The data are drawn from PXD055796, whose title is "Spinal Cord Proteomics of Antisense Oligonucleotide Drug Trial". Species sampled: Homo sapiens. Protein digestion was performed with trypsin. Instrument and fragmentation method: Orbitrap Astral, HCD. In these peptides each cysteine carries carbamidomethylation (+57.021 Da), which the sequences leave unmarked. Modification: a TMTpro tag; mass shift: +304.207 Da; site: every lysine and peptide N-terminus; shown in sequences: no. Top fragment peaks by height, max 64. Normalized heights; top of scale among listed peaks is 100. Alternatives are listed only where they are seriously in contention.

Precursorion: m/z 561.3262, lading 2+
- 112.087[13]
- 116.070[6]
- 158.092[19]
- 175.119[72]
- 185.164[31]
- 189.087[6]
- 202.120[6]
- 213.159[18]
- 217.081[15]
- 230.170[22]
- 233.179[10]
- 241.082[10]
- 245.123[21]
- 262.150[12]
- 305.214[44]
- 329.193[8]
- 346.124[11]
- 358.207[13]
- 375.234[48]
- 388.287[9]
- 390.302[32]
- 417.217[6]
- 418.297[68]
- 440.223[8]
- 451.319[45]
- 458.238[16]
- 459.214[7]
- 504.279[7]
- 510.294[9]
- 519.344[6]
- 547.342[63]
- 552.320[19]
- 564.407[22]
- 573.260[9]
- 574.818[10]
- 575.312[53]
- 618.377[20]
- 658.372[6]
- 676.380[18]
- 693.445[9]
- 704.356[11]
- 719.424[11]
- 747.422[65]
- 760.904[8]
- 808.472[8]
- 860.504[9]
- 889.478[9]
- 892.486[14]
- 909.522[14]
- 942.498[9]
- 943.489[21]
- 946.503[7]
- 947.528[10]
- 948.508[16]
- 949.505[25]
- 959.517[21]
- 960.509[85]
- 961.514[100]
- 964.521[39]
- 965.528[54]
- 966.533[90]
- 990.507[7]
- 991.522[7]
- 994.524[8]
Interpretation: LEAELSR
Estimated confidence: confident
Close rivals: none found
Modifications: only the fixed ones | Monoisotopic mass: 1120.6413 Da | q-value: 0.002 | Observed mass: 1120.638 Da
Fragment assignments: 112.087 -> immonium R-NH3, 158.092 -> y1-NH3, 175.119 -> y1, 245.123 -> y2-NH3, 262.150 -> y2, 305.214 -> intact tag, 358.207 -> y3-NH3, 375.234 -> y3, 390.302 -> a1, 418.297 -> b1, 504.279 -> y4, 519.344 -> a2, 547.342 -> b2, 552.320 -> parent-H2O(2+), 575.312 -> y5, 618.377 -> b3, 704.356 -> y6, 719.424 -> a4, 747.422 -> b4, 860.504 -> b5, 947.528 -> b6